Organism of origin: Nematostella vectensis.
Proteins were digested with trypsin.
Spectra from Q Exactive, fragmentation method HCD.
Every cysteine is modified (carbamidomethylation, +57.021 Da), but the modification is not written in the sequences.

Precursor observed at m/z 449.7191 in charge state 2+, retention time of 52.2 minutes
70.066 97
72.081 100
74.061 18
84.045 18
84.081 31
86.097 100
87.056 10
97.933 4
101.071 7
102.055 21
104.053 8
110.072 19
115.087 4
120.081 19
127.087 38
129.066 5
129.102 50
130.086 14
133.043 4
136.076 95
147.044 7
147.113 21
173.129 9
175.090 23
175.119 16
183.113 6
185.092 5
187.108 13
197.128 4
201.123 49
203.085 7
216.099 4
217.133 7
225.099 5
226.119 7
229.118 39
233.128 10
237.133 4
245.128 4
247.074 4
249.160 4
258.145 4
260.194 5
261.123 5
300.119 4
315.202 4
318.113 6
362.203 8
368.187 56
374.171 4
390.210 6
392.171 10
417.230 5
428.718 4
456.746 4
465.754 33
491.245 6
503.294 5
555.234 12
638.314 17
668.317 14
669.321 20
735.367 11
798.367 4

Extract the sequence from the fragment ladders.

At charge 2+, a precursor m/z of 449.7191 gives a neutral mass of 897.424 Da.

The y series goes from the C-terminus, and its starting value is water plus a proton (19.018):
y1 147.113: +128.095 = K
y3 362.203: +215.090 = perhaps N + T, or Q + S (order unknown)
y4 491.245: +129.042 = E
y5 638.314: +147.069 = F
y6 735.367: +97.053 = P
Remaining mass between the last y ion and MH+: 163.06 = Y

From these steps alone: YPFE<215.090>K.

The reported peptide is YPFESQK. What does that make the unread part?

215.090 Da is SQ, whose residues add up to 215.091.
Total: 897.423 Da calculated, 897.424 Da from the precursor.

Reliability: 98%
Peak identities:
70.066 → P immonium
136.076 → Y immonium
368.187 → y6++
129.102 → y1-H2O
84.081 → K-NH3 immonium
102.055 → E immonium
147.113 → y1
120.081 → F immonium
84.045 → E-H2O immonium
638.314 → y5
130.086 → y1-NH3
735.367 → y6
233.128 → a2
362.203 → y3
101.071 → Q immonium
491.245 → y4
261.123 → b2
374.171 → PFE internal
258.145 → y2-NH3